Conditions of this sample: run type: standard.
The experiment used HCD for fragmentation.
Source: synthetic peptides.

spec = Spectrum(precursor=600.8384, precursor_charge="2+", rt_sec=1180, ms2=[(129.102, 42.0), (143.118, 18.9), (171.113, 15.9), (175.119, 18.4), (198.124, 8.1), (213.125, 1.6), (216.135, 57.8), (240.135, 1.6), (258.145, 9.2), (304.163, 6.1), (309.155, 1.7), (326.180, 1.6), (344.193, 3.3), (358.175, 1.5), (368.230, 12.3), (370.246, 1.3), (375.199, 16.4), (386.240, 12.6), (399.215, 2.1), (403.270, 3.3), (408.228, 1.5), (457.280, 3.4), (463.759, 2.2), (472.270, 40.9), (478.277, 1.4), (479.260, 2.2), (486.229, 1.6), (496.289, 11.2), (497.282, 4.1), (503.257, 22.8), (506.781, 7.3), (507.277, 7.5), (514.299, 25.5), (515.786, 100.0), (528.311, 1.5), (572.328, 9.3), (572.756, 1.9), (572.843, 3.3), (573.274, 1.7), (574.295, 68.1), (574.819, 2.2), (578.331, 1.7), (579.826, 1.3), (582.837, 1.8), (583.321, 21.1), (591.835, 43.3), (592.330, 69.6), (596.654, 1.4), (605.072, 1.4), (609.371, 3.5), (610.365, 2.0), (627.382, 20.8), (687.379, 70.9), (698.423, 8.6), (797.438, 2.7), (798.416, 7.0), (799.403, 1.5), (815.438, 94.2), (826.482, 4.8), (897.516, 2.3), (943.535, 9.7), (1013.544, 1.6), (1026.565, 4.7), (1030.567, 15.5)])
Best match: GLSKQLAQAER
Probability correct: 99%
Modifications: none
Formula: C50H89N17O17
Theoretical neutral mass: 1199.6622 Da
Share of listed intensity explained: 89%
Measured neutral mass: 1199.662 Da
Ion assignments: 175.12 y1, 304.16 y2, 375.20 y3, 503.26 y4, 574.30 y5, 687.38 y6, 344.19 y6^2, 815.44 y7, 943.54 y8, 472.27 y8^2, 1030.57 y9, 515.79 y9^2, 572.33 y10^2, 171.11 b2, 258.15 b3, 386.24 b4, 514.30 b5, 627.38 b6, 698.42 b7, 826.48 b8, 897.52 b9, 1026.57 b10, 358.18 y3-17, 486.23 y4-17, 798.42 y7-17, 399.22 y7-18^2, 463.76 y8-17^2, 1013.54 y9-17, 506.78 y9-18^2, 507.28 y9-17^2, 240.14 b3-18, 368.23 b4-18, 496.29 b5-18, 609.37 b6-18, 143.12 a2, 591.84 parent-18^2, 592.33 parent-17^2, 198.12 int SK-18, 216.14 int SK, 370.25 int KQL, 457.28 int LSKQ